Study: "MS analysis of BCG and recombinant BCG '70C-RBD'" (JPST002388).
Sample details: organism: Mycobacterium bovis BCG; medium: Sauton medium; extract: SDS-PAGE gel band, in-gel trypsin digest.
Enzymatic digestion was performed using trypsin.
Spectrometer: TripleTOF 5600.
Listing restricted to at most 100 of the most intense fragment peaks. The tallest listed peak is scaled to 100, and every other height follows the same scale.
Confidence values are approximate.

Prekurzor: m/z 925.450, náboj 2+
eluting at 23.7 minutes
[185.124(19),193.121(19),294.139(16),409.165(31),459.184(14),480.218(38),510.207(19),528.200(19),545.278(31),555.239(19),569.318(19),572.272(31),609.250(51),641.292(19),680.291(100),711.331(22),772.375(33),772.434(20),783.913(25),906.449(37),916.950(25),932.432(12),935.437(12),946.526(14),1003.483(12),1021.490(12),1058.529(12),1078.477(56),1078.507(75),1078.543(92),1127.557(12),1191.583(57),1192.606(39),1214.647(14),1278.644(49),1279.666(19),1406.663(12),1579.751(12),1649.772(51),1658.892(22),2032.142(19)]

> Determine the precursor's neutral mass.
The value is 1848.885 Da, the product of (m/z − 1.00728) and 2.

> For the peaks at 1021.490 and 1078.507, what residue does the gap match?
Gap of 57.017 observed, consistent with residue mass 57.021 for glycine (G).

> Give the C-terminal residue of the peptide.
Lysine, symbol K.

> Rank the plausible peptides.
ISAGDQSIGDLIAEAM(+15.99)DK - firm

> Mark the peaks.
185.124 internal-IA; 409.165 y3; 480.218 y4; 555.239 b6-NH3; 572.272 b6; 609.250 y5; 641.292 b7-H2O; 680.291 y6; 772.375 b8; 906.449 y8; 916.950 prec-NH3 2+; 1003.483 y9-H2O; 1021.490 y9; 1078.507 y10; 1191.583 y11; 1192.606 y11 13C; 1278.644 y12; 1279.666 y12 13C; 1406.663 y13; 1649.772 y16

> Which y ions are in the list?
y3, y4, y5, y6, y8, y9, y10, y11, y12, y13 and y16.

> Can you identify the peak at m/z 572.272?
The ion observed at m/z 572.272 is b6. It represents the first 6 residues (ISAGDQ), charge 1+.

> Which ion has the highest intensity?
That peak, m/z 680.291, is y6: the last 6 residues (AEAMDK), charge 1+.